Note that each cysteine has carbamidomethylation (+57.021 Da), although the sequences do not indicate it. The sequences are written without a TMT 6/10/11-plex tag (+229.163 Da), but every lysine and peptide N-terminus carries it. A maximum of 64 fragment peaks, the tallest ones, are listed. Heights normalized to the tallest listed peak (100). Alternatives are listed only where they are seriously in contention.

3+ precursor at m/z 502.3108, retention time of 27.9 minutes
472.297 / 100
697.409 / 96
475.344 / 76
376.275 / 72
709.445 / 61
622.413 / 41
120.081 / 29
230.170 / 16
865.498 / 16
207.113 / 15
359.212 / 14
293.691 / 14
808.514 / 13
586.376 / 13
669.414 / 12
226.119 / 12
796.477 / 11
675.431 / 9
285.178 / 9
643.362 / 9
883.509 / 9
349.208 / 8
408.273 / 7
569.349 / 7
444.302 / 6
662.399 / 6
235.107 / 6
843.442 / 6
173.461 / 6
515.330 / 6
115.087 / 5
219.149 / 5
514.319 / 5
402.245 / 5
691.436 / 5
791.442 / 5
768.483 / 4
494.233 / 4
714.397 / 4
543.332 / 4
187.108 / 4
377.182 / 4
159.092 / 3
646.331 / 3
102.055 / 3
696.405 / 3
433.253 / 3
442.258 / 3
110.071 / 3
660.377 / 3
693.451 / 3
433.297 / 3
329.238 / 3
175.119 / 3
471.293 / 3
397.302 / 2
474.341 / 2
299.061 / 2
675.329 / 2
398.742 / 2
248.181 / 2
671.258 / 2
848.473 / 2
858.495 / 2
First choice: ELPQVSFVK, probability 99%
PTMs: only the fixed ones | Precursor error: +2.6 ppm | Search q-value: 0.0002 | Protein match: Glutaredoxin-3 (GLRX3, O76003) | Position in protein: 59-67 | Species: Homo sapiens | Observed mass: 1503.911 Da
Fragment annotation: 102.06 = imm E | 120.08 = imm F | 187.11 = internal VS | 207.11 = internal SF-CO | 226.12 = internal PQ | 230.17 = tag ion | 235.11 = internal SF | 359.21 = b1 | 376.28 = y1 | 444.30 = a2 | 472.30 = b2 | 475.34 = y2 | 569.35 = b3 | 622.41 = y3 | 669.41 = a4 | 691.44 = y4-H2O | 697.41 = b4 | 709.45 = y4 | 768.48 = a5 | 796.48 = b5 | 808.51 = y5 | 865.50 = b6-H2O | 883.51 = b6

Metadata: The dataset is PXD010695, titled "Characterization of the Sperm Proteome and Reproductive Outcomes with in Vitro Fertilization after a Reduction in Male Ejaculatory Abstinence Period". The sample was sourced from Homo sapiens. Sample details: material: sperm from semen; clinical group: normal. Proteins were digested with trypsin. Setup: Orbitrap Fusion, HCD.